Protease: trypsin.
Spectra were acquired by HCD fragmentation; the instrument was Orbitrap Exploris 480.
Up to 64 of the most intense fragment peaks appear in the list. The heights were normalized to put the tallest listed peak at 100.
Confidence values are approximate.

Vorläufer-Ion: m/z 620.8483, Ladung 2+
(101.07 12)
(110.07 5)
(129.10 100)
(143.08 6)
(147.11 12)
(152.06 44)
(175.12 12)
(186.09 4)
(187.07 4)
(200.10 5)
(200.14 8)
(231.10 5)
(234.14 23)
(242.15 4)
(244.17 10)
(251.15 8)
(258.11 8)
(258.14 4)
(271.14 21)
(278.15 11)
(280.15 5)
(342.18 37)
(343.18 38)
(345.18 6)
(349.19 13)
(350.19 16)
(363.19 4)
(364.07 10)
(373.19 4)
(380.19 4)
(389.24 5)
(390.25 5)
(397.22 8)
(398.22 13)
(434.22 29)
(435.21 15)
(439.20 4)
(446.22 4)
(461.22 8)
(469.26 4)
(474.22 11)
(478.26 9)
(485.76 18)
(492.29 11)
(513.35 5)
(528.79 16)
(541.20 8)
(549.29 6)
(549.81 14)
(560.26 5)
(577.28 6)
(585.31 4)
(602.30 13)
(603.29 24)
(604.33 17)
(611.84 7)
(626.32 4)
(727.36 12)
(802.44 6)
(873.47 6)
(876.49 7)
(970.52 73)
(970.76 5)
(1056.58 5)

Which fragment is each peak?
147.11 is y1 +K, 244.17 is y2 +P, 873.47 is y8, 970.52 is y9 +P, 485.76 is y9++, 549.81 is y10++ +K, 143.08 is b2 +AA, 129.10 is y1-H2O, 492.29 is b6-H2O, 611.84 is parent-H2O++, 626.32 is PAAKEE internal

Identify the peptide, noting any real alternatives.
AAKPAAKEETPK
P(correct): 99%

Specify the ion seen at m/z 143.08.
m/z 143.08 = b2; the first 2 residues (AA), charge 1+.

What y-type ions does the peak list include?
y1, y2, y8, y9 and y10.

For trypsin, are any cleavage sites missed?
missed=1; after K7.